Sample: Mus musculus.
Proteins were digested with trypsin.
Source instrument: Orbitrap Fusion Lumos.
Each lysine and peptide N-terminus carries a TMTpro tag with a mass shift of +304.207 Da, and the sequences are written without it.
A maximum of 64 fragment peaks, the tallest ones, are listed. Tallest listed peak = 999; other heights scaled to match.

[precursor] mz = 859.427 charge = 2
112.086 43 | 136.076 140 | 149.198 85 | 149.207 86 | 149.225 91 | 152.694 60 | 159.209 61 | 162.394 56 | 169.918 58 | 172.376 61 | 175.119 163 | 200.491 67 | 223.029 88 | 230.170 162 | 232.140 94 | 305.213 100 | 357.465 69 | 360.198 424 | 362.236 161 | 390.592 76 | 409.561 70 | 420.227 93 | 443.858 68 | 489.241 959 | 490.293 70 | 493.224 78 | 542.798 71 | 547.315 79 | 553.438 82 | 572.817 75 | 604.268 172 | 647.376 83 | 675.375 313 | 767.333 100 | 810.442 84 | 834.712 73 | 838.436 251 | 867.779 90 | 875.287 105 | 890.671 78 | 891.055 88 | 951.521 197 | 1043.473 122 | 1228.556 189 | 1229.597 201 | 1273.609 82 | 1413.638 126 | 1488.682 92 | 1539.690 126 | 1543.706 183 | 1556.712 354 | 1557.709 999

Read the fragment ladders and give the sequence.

At charge 2+, a precursor m/z of 859.427 gives a neutral mass of 1716.839 Da.

y series, read from the C-terminus, starting from water plus a proton (19.018):
y1 175.119: +156.101 = R
y2 232.140: +57.021 = G
y3 360.198: +128.058 = Q
y4 489.241: +129.043 = E
y5 604.268: +115.027 = D
y6 767.333: +163.065 = Y
y8 1043.473: +276.140 = a gap (could be L/I + Y, in either order)
y10 1228.556: +185.083 = a gap (could be A + N, or G + Q, in either order)
MH+ minus the last y ion: 489.29 = a gap (could be A + N, or G + Q, after taking off the terminal +304.21, in either order)

b series, read from the N-terminus, starting from a proton (1.007):
b1 362.236: +361.229 = G with the terminal +304.21
b2 490.293: +128.057 = Q
b3 547.315: +57.022 = G
b4 675.375: +128.060 = Q
b5 838.436: +163.061 = Y
b6 951.521: +113.085 = L/I

The matching sequence is GQGQYLYDEQGR, which has a calculated mass of 1716.839 Da. These steps cannot tell L from I.

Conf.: 99%
Identified fragments: 489.241 y4, 360.198 y3, 675.375 b4, 838.436 b5, 951.521 b6, 1228.556 y10, 604.268 y5, 175.119 y1, 362.236 b1, 136.076 immonium Y, 1043.473 y8, 767.333 y6, 305.213 whole tag, 232.140 y2, 810.442 a5, 647.376 a4, 547.315 b3, 490.293 b2, 112.086 immonium R-NH3